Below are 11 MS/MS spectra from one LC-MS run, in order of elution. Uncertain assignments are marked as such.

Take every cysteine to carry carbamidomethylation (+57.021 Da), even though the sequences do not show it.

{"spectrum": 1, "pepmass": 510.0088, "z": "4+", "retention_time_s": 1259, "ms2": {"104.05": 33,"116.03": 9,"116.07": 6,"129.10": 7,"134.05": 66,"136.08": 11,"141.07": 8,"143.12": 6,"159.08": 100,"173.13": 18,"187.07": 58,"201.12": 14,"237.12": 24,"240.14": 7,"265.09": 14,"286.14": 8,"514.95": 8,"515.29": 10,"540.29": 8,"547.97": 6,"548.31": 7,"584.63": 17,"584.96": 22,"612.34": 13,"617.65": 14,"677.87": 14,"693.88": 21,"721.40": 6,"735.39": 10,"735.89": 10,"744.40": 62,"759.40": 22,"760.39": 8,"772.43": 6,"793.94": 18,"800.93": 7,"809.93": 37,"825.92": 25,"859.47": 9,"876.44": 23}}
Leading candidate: DAVTYTEHAKRKTVTAMD
How sure: very likely
Fragment assignments: 159.08 a2 | 134.05 y1 | 187.07 b2 | 104.05 imm. M | 825.92 y14²⁺ | 876.44 y15²⁺ | 584.96 y15³⁺ iso1 | 173.13 internal VT-CO | 584.63 y15³⁺ | 265.09 y2 | 201.12 internal VT | 617.65 y16³⁺ | 136.08 imm. Y | 735.89 y13-H2O²⁺ iso1 | 735.39 y13-H2O²⁺ | 116.03 y1-H2O | 286.14 b3 | 800.93 b14²⁺

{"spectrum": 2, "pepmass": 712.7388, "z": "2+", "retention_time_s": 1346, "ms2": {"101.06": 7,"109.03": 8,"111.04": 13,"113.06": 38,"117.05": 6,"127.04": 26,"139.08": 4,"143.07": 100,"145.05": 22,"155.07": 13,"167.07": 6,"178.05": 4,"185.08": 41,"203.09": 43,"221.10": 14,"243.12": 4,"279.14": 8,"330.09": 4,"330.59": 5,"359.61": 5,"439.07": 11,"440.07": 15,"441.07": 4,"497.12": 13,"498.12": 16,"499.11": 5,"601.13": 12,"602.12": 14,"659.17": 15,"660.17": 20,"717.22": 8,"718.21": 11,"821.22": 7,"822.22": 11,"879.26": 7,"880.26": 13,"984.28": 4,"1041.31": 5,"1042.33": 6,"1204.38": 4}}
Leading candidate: unknown

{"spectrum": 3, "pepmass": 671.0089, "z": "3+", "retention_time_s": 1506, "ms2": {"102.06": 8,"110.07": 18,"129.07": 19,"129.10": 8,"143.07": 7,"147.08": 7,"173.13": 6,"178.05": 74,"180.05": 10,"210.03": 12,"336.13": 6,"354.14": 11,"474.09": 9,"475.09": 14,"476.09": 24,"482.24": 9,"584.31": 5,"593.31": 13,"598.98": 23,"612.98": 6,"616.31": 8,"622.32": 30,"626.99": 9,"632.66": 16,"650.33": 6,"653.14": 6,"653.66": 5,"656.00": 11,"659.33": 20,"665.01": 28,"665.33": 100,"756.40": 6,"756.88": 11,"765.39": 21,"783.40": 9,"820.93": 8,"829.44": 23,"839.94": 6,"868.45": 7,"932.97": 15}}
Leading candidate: EELRHHFRIEFAVAEGA
How sure: likely
Fragment assignments: 665.33 b5 | 665.01 precursor-H2O³⁺ | 129.07 y2-H2O | 110.07 imm. H | 932.97 b15²⁺ | 783.40 b12²⁺ | 102.06 a1 | 868.45 b14²⁺ | 147.08 y2

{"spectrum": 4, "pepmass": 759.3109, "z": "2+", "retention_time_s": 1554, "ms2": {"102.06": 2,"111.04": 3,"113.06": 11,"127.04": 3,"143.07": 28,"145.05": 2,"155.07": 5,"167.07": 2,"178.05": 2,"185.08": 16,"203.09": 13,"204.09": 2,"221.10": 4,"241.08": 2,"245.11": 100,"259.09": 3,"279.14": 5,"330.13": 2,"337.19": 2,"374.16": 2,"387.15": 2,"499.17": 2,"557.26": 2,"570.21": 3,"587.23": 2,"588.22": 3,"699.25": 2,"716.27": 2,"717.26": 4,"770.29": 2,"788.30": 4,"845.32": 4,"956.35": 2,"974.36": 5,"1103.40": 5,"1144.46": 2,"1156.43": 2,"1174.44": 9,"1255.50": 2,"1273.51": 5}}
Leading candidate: EEEEAEAGEEAVPE
How sure: near certain
Fragment assignments: 245.11 y2 | 1174.44 b11 | 1103.40 b10 | 1273.51 b12 | 974.36 b9 | 717.26 b6 | 788.30 b7 | 845.32 b8 | 588.22 b5 | 570.21 b5-H2O | 259.09 b2 | 699.25 b6-H2O | 1156.43 b11-H2O | 387.15 internal EAGE | 102.06 a1 | 330.13 internal EEA | 770.29 b7-H2O | 241.08 b2-H2O | 1255.50 b12-H2O | 499.17 b4-H2O | 956.35 b9-H2O

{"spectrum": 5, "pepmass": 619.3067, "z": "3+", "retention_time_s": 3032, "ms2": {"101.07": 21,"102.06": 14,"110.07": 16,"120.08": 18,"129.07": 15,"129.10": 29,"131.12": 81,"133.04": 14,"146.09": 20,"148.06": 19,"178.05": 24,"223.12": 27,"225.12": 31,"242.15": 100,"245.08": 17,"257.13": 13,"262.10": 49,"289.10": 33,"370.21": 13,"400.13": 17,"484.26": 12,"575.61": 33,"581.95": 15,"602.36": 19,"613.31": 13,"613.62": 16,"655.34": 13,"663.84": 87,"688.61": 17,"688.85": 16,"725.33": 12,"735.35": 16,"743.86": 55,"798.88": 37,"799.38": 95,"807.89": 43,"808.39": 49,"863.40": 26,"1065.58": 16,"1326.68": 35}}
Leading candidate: LQQCPFDEHVKLVNE
How sure: toss-up
Other contenders: LQQCPFEDHVKLVNE (long shot)
The fragments do not clearly separate these candidates.
Fragment assignments for the first candidate: 242.15 b2 | 799.38 y13-NH3²⁺ | 663.84 y11²⁺ | 743.86 y12²⁺ | 808.39 y13²⁺ iso1 | 262.10 y2 | 807.89 y13²⁺ | 798.88 y13-H2O²⁺ | 1326.68 y11 | 289.10 internal QC | 225.12 b2-NH3 | 863.40 y14-NH3²⁺ | 101.07 imm. Q | 148.06 y1 | 602.36 y5 | 120.08 imm. F | 245.08 y2-NH3 | 613.62 precursor-NH3³⁺ | 110.07 imm. H | 735.35 y12-NH3²⁺ | 133.04 imm. C(cam) | 102.06 imm. E | 370.21 b3 | 257.13 internal QQ | 613.31 precursor-H2O³⁺ | 484.26 y8²⁺

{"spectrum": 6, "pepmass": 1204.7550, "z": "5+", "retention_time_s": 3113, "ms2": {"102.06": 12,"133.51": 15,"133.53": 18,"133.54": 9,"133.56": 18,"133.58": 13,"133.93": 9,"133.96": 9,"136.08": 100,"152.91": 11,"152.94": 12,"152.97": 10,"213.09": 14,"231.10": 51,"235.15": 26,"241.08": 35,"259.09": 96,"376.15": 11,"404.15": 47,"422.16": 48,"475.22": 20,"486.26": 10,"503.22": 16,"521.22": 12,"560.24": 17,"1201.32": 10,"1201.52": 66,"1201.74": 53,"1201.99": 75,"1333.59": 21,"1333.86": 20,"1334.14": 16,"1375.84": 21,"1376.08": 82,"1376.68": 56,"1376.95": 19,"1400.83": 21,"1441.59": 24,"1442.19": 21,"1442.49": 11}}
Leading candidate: no confident match

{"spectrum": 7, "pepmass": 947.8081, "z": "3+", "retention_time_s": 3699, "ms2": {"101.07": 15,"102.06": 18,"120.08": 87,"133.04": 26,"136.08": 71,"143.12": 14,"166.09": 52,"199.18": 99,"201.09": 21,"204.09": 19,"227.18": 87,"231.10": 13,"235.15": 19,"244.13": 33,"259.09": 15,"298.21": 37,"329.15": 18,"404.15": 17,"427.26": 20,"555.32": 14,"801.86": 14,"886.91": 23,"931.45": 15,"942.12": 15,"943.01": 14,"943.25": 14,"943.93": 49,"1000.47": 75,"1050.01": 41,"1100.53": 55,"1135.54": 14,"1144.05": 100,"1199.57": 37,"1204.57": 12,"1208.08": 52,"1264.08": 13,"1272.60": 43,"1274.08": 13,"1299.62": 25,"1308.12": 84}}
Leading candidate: not identified

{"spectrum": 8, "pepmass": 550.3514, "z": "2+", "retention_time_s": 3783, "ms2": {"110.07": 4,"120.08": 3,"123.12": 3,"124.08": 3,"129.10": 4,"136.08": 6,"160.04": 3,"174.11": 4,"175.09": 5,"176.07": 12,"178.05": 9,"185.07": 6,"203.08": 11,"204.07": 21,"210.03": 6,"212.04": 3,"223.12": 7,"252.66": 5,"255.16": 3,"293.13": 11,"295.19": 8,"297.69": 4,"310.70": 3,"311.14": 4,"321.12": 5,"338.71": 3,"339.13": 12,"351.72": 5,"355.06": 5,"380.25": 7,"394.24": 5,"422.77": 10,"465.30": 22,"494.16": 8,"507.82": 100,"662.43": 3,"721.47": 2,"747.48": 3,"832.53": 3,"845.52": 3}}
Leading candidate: no reliable match

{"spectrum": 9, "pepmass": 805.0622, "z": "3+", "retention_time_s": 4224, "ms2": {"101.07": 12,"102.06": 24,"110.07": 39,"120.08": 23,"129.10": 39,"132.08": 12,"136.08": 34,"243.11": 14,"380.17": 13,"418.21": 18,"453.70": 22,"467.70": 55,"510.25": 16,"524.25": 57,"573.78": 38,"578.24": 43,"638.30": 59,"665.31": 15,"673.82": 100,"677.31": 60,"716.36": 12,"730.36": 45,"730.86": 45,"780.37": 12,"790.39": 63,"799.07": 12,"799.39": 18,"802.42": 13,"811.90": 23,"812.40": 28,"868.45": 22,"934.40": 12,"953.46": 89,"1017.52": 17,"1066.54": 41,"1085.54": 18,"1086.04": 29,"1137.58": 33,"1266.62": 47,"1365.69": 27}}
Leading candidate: none found

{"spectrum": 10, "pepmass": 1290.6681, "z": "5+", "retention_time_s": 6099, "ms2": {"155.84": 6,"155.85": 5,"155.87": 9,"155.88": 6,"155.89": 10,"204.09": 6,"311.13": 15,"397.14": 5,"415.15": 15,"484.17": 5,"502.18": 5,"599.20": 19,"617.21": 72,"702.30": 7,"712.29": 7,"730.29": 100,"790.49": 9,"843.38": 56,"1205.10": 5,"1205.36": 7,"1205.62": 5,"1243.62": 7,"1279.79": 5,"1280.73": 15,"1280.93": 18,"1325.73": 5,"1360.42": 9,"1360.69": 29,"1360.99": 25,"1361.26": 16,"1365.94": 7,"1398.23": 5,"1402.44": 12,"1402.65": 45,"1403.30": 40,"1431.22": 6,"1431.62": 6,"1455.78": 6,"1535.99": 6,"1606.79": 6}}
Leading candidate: unassigned

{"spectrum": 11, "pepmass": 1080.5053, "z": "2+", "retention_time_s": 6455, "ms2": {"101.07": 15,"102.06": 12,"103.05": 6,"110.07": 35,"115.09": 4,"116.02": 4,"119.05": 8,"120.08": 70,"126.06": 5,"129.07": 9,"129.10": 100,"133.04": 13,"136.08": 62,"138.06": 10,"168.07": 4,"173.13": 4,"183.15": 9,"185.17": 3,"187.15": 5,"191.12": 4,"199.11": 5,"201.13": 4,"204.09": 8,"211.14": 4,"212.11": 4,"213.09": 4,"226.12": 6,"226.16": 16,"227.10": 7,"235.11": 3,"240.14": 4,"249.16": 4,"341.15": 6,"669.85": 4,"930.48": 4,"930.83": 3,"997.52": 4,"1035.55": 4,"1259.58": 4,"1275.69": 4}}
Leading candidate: none found

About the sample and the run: Sample from Homo sapiens. Human ileum-derived organoids with doxycycline-inducible NEUROG3 were differentiated into enteroendocrine cells to study prohormone processing. CRISPR-Cas9 knockouts of hormone-processing proteases (PCSK1, PCSK2, PCSK1/PCSK2, CPE, CPB1 and others) were compared with parental and wild-type sibling clones by peptidomics of intracellular lysates and stimulated secretomes, in technical triplicates. Sample conditions: genotype: wild type. Undigested sample; no protease applied. The measurements were made on Orbitrap Exploris 480.